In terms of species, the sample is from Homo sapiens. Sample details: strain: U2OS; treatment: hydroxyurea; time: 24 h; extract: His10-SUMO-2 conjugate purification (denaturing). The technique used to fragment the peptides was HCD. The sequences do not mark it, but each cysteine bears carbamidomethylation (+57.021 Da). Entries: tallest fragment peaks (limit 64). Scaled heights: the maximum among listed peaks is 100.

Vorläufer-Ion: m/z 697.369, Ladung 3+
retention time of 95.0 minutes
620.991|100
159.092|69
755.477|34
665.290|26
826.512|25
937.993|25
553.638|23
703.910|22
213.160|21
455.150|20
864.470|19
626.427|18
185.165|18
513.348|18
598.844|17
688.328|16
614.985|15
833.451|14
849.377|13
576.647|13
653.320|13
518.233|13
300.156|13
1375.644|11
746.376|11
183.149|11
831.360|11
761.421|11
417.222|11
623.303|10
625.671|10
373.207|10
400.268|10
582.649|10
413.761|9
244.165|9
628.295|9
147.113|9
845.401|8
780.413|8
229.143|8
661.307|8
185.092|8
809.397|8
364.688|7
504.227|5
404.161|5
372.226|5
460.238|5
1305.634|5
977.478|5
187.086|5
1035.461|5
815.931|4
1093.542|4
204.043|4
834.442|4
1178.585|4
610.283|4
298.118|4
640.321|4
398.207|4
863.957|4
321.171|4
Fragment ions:
y1 +K: 147.113
y2 +P: 244.165
y3 +R: 400.268
y4 +L: 513.348
y5 +L: 626.427
y6 +E: 755.477
y7 +A: 826.512
y7(2+): 413.761
y10(2+) +PSW: 598.844
y12(2+) +PL: 703.910
y13(2+) +D: 761.421
y15(3+) +SH: 582.649
y16(3+) +D: 620.991
y15-H2O(2+): 864.470
int DSHD: 455.150
W immonium: 159.092
ID: TKDSHDPLPSWAELLRPK
Assignment confidence: very likely
Calculated mass: 2089.0956 Da | Matched intensity: 47% | Neutral mass: 2089.085 Da